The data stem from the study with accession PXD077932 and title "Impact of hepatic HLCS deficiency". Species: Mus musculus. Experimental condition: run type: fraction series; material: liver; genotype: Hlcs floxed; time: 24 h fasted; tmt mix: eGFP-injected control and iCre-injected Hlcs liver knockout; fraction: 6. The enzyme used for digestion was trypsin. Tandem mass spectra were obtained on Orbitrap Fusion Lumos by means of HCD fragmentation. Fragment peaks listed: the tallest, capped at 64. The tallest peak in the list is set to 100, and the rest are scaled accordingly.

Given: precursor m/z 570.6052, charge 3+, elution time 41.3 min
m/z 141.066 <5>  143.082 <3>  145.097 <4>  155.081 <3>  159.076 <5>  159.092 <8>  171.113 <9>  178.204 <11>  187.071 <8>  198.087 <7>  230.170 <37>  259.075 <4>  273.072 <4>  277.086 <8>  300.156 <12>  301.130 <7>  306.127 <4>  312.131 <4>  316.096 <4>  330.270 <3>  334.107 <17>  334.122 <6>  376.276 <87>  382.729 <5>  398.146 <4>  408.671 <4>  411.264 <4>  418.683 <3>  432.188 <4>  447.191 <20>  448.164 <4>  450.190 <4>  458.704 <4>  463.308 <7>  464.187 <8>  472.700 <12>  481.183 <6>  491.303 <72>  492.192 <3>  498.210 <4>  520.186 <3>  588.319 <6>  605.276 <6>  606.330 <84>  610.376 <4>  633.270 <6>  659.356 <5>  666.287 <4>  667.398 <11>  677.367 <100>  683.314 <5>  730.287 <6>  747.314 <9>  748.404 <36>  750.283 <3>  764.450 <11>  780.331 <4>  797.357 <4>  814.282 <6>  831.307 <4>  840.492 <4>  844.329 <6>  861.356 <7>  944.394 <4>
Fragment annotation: 376.276 (y1), 491.303 (y2), 606.330 (y3), 677.367 (y4), 748.404 (y5), 171.113 (b2), 300.156 (b3), 447.191 (b4), 633.270 (b5), 747.314 (b6), 861.356 (b7), 588.319 (y3-H2O), 659.356 (y4-H2O), 683.314 (b6-CH4SO), 730.287 (b6-NH3), 797.357 (b7-CH4SO), 844.329 (b7-NH3), 944.394 (b8-H2O), 605.276 (a5), 143.082 (internal AA), 159.076 (internal GE-CO), 187.071 (internal GE), 259.075 (internal EM(ox)-H2O), 277.086 (internal EM(ox)), 301.130 (internal WN), 306.127 (internal M(ox)W-CO), 316.096 (internal GEM(ox)-H2O), 334.107 (internal GEM(ox)), 334.122 (internal M(ox)W), 448.164 (internal M(ox)WN), 520.186 (internal GEM(ox)W), 159.092 (W immonium), 230.170 (tag ion)
Interpretation: LGEM(ox)WNNTAADDK(tmt), probability 0.99
Theoretical neutral mass: 1708.7929 Da | Error: +0.5 ppm | Matched intensity: 79%